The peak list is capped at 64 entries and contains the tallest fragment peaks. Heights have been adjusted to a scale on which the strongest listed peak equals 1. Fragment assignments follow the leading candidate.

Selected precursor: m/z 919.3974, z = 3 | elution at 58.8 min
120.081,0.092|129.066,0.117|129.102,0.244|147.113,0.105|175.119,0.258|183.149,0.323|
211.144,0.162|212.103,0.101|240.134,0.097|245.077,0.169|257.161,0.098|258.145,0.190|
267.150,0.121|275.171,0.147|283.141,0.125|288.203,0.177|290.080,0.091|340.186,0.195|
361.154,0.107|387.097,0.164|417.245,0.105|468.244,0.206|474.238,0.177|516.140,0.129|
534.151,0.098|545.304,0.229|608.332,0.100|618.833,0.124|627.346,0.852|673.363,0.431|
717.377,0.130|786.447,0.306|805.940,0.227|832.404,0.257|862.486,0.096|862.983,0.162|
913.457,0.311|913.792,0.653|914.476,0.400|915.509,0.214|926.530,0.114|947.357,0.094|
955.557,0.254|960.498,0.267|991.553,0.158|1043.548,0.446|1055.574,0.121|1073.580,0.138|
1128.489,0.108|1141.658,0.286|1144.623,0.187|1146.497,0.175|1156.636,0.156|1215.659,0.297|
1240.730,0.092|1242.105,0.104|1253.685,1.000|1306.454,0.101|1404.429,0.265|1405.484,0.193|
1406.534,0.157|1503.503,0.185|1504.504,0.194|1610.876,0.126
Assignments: 1253.685 [y(10)]; 627.346 [y(10)++]; 1043.548 [y(8)]; 673.363 [y(5)]; 786.447 [y(6)]; 1404.429 [b(12)]; 175.119 [y(1)]; 545.304 [y(4)]; 468.244 [int. PLEQ]; 340.186 [int. PLE]; 1504.504 [b(13) M+1]; 1503.503 [b(13)]; 288.203 [y(2)]; 1156.636 [y(9)]; 618.833 [y(10)-NH3++]; 417.245 [y(3)]; 1306.454 [b(12)-H3PO4]; 947.357 [b(9)-H3PO4]
Call: MWS[Phospho]GEDSTAEDDVPLEQIQQEIR
Assignment confidence: 35%
Alternative assignments: MWSGEDS[Phospho]TAEDDVPLEQIQQEIR (prob. 30%); MWSGEDST[Phospho]AEDDVPLEQIQQEIR (prob. 20%)
Precursor neutral mass: 2755.170 Da

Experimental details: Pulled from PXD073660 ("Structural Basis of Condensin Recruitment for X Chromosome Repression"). Sampled organism(s): Caenorhabditis elegans. Sample conditions: treatment: BS3 cross-linking; dose: 0.5 mM BS3; extract: in-gel trypsin digest of cross-linked bands. Peptides were produced with trypsin as the protease. Mass spectrometer used: Orbitrap Ascend.